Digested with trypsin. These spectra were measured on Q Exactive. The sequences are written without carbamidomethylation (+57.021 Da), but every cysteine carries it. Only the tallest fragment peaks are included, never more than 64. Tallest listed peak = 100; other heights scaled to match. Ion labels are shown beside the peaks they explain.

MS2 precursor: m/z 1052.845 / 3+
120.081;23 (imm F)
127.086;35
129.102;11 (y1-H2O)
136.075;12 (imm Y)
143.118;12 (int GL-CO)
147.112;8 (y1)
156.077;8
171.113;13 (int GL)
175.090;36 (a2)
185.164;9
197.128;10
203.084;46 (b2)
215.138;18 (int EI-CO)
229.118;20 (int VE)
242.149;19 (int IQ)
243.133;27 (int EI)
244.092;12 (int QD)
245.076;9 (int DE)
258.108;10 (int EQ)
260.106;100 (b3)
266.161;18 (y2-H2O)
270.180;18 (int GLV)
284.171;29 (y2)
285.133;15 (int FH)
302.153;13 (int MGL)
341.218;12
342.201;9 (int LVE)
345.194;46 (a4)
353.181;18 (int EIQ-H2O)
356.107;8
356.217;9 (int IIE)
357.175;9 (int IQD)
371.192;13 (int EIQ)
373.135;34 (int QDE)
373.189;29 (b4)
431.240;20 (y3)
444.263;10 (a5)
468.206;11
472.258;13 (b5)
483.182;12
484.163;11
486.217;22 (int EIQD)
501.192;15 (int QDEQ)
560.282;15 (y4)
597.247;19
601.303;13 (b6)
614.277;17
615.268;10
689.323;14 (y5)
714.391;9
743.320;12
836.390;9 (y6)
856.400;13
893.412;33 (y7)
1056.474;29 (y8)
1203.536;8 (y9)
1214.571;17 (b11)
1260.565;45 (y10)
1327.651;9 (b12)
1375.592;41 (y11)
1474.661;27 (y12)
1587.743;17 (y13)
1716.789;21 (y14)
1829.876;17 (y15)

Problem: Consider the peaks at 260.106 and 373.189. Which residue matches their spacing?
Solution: The spacing comes out at 113.083. That corresponds to leucine or isoleucine (L/I), residue mass 113.084.

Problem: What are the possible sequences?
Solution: AMGLVEIQDEQIIELVDGFYGFEEFHK [confident]

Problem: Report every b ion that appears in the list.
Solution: b2, b3, b4, b5, b6, b11 and b12.

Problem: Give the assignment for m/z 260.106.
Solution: The peak at m/z 260.106 is assigned to b3, which represents the first 3 residues (AMG), charge 1+.

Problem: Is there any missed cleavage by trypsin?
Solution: The peptide contains none.